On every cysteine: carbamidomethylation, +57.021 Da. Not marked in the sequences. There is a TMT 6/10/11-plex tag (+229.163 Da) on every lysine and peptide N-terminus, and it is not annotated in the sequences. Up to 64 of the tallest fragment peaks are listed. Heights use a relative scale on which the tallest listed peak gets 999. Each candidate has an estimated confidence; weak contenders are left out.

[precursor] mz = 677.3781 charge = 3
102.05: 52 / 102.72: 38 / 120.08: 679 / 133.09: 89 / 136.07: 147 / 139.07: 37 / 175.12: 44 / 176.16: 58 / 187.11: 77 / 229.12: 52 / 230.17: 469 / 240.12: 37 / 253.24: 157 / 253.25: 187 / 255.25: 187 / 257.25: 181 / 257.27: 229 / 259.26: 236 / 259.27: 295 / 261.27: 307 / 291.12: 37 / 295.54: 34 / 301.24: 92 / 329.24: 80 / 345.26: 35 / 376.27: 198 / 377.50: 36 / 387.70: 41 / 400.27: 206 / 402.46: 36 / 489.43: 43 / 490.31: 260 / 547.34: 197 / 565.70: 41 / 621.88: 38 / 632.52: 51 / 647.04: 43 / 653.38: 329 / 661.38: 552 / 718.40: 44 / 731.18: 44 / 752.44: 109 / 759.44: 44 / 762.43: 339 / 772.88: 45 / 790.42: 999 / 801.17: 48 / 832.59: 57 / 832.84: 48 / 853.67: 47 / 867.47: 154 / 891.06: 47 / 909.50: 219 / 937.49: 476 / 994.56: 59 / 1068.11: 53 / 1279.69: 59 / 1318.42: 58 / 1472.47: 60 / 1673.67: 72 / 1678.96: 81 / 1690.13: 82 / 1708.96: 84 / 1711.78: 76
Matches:
1. VAFNEFILDVYNK	0.99
PTMs: only the fixed ones; Elemental formula: C91[13C]8H150N18[15N]2O25; Precursor mass error: -8.1 ppm; Backbone bonds with an ion: 11 of 12; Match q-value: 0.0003; Protein match: Small subunit ribosomal protein S27 (MGAL_10B079968, A0A8B6C2W0); Residues: 51-63; Protein's organism: Mytilus galloprovincialis; Measured neutral mass: 2029.112 Da; Order not fixed by the main ion series: none
Marked peaks: 790.42 b5, 120.08 imm F, 661.38 b4, 937.49 b6, 230.17 cleaved tag, 762.43 a5, 653.38 y3, 490.31 y2, 909.50 a6, 400.27 b2, 376.27 y1, 547.34 b3, 867.47 y5, 136.07 imm Y, 752.44 y4, 301.24 a1, 329.24 b1, 229.12 internal LD, 102.05 imm E

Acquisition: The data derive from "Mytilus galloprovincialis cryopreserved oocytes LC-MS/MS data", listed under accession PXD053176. In terms of species, the sample is from Mytilus galloprovincialis. Proteolytic enzyme: trypsin. Instrument of acquisition: LTQ Orbitrap Elite.